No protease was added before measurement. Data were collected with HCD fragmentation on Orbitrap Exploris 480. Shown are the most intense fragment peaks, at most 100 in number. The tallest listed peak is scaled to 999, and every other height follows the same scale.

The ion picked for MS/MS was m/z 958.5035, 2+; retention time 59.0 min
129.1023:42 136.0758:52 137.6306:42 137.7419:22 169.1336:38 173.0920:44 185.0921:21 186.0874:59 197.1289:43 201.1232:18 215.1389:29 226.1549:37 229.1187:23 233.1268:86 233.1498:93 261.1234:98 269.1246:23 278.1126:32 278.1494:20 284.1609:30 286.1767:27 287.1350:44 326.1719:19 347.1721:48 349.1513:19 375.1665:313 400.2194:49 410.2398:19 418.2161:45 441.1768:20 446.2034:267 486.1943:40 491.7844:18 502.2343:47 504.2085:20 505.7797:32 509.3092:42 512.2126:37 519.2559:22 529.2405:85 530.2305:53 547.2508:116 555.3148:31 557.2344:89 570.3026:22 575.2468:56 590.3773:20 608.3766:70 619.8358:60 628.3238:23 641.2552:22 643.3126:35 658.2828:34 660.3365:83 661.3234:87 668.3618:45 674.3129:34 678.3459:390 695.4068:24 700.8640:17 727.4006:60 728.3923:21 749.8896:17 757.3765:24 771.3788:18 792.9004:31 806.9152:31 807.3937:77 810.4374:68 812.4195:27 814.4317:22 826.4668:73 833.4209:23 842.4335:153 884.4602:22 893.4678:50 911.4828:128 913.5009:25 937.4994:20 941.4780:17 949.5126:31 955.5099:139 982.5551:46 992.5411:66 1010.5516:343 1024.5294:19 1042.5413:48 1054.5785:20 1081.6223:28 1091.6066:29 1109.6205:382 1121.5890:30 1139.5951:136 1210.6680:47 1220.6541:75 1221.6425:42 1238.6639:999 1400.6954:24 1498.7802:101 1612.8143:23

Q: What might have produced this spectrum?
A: {"VPSPKVSDTVVEPYNATL": "very high"}

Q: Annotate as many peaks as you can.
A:
immonium Y 136.0758
a2 169.1336
AT internal 173.0920
PS internal 185.0921
NA internal 186.0874
b2 197.1289
TV internal 201.1232
y2-H2O 215.1389
PK internal 226.1549
VE internal 229.1187
PY-CO internal 233.1268
y2 233.1498
PY internal 261.1234
NAT-H2O internal 269.1246
YN internal 278.1126
b3 284.1609
y3-H2O 286.1767
NAT internal 287.1350
VEP internal 326.1719
YNA internal 349.1513
PYN internal 375.1665
y4-H2O 400.2194
PSPK internal 410.2398
PYNA internal 446.2034
EPYN internal 504.2085
b10^2+ 505.7797
b5 509.3092
PYNAT internal 547.2508
b11^2+ 555.3148
b6 608.3766
b12^2+ 619.8358
y6-H2O 660.3365
y6-NH3 661.3234
b13^2+ 668.3618
y6 678.3459
b7 695.4068
b14^2+ 749.8896
b15^2+ 806.9152
y7 807.3937
b8 810.4374
b16-H2O^2+ 833.4209
b16^2+ 842.4335
b9-H2O 893.4678
b9 911.4828
a10 982.5551
b10-H2O 992.5411
b10 1010.5516
a11 1081.6223
b11-H2O 1091.6066
b11 1109.6205
a12 1210.6680
b12-H2O 1220.6541
b12-NH3 1221.6425
b12 1238.6639
b14 1498.7802
b15 1612.8143

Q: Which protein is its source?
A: Tubulin beta-3 chain (TUBB3, Q13509, Homo sapiens), residues 170 to 187; number of other genes with the same peptide: 3.

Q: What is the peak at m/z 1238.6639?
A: The m/z 1238.6639 peak is b12, meaning the first 12 residues (VPSPKVSDTVVE), charge 1+.

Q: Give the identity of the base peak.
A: Peak m/z 1238.6639 -> b12: the first 12 residues (VPSPKVSDTVVE), charge 1+.

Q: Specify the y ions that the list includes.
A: y2, y6 and y7.